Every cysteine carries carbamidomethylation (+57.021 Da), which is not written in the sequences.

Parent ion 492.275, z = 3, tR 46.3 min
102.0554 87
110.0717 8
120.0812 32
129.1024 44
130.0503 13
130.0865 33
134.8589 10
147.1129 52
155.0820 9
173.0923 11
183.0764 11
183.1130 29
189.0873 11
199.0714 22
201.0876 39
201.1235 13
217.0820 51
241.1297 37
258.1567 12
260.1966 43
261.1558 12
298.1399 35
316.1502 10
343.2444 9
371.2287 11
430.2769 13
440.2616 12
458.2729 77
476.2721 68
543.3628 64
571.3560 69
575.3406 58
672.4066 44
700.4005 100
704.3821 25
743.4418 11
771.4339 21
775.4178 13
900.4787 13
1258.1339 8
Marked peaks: {"y1 +K": 147.1129, "y2 +L": 260.1966, "y4 +SE": 476.2721, "y5 +V": 575.3406, "y6 +E": 704.3821, "y7 +A": 775.4178, "b2 +TR": 258.1567, "b4 +LS": 458.2729, "b5 +L": 571.3560, "b6 +E": 700.4005, "b7 +A": 771.4339, "b8 +E": 900.4787, "y1-18": 129.1024, "y1-17": 130.0865, "y3-18": 371.2287, "b2-17": 241.1297, "b4-18": 440.2616, "a3": 343.2444, "a4": 430.2769, "a5": 543.3628, "a6": 672.4066, "a7": 743.4418, "int(EA-28)": 173.0923, "int(EA-18)": 183.0764, "int(LS-18)": 183.1130, "int(SE-28)": 189.0873, "int(SE-18)": 199.0714, "int(EA)": 201.0876, "int(LS)": 201.1235, "int(SE)": 217.0820, "int(EVS-18)": 298.1399, "int(EVS)": 316.1502, "E immonium": 102.0554}
Top hit: TRLSLEAEVSELK
Chance of being right: 99%
Other contenders: none
Share of listed intensity explained: 93%; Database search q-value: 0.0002; Taxon: Mus musculus; Order not fixed by the main ion series: T1-R2, L3-S4, S10-E11

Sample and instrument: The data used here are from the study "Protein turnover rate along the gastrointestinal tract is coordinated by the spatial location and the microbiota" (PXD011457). The sample was sourced from Mus musculus. Experimental condition: treatment: germ-free. The protease used was trypsin. Fragmentation was carried out by HCD.